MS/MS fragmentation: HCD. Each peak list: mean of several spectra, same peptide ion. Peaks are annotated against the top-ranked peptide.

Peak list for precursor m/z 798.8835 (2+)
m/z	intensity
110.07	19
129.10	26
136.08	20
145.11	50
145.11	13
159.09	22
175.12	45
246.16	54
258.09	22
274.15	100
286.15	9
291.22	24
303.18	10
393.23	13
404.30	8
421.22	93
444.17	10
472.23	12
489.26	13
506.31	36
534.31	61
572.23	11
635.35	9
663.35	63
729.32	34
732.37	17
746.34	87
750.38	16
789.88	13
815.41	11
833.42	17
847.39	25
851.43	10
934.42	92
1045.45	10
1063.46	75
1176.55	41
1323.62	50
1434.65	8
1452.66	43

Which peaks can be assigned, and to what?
[(175.12, "y(1)"), (303.18, "y(2)"), (489.26, "y(3)"), (746.34, "y(5)"), (847.39, "y(6)"), (934.42, "y(7)"), (1063.46, "y(8)"), (1176.55, "y(9)"), (1323.62, "y(10)"), (274.15, "b(1)"), (421.22, "b(2)"), (534.31, "b(3)"), (663.35, "b(4)"), (750.38, "b(5)"), (851.43, "b(6)"), (286.15, "y(2)-NH3"), (472.23, "y(3)-NH3"), (729.32, "y(5)-NH3"), (1045.45, "y(8)-H2O"), (732.37, "b(5)-H2O"), (833.42, "b(6)-H2O"), (246.16, "a(1)"), (393.23, "a(2)"), (506.31, "a(3)"), (635.35, "a(4)"), (789.88, "parent-H2O^2"), (258.09, "internal-PC(+57.02)"), (444.17, "internal-PC(+57.02)W"), (572.23, "internal-PC(+57.02)WQ"), (159.09, "imm(W)"), (145.11, "intact tag")]

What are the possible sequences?
(+144.10)-EFLESTPC(+57.02)WQR
Conf.: confident, 99%

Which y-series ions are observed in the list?
y1, y2, y3, y5, y6, y7, y8, y9 and y10.

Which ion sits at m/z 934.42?
The signal at m/z 934.42 corresponds to y(7), namely the last 7 residues (STPCWQR), charge 1+.

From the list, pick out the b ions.
b1, b2, b3, b4, b5 and b6.